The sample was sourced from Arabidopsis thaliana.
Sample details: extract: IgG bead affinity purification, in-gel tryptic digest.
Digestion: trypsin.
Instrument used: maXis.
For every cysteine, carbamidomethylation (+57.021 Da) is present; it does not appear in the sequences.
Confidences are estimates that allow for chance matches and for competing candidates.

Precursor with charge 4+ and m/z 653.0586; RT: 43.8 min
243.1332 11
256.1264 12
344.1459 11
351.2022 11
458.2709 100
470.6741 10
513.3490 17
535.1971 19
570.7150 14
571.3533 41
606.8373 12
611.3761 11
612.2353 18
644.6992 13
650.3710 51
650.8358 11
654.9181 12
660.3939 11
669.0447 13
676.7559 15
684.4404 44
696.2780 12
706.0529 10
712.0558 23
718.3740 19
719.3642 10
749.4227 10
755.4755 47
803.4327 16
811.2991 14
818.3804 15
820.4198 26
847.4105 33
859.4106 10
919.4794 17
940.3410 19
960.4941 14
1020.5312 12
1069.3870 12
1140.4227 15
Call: HHEEYDEEATEVEQQALLPSVR
Posterior probability: 0.90
PTMs: none | Formula: C111H169N31O42 | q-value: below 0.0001 | From protein: Putative transcription elongation factor SPT5 homolog 1 (At4g08350, Q9STN3) | Residues: 159-180 | Species: Arabidopsis thaliana | Precursor neutral mass: 2608.205 Da | Order not shown by the fragments: H1-Y5, T10-Q15, P19-R22
Fragment annotation:
243.1332 11 ?
256.1264 12 ?
344.1459 11 ?
351.2022 11 ?
458.2709 100 y4
470.6741 10 b7++
513.3490 17 ?
535.1971 19 b8++
570.7150 14 b9++
571.3533 41 y5
606.8373 12 ?
611.3761 11 ?
612.2353 18 b10-H2O++
644.6992 13 ?
650.3710 51 ?
650.8358 11 ?
654.9181 12 ?
660.3939 11 ?
669.0447 13 ?
676.7559 15 b11-H2O++
684.4404 44 y6
696.2780 12 b5
706.0529 10 ?
712.0558 23 ?
718.3740 19 ?
719.3642 10 ?
749.4227 10 ?
755.4755 47 y7
803.4327 16 ?
811.2991 14 b6
818.3804 15 ?
820.4198 26 ?
847.4105 33 ?
859.4106 10 ?
919.4794 17 ?
940.3410 19 b7
960.4941 14 ?
1020.5312 12 ?
1069.3870 12 b8
1140.4227 15 b9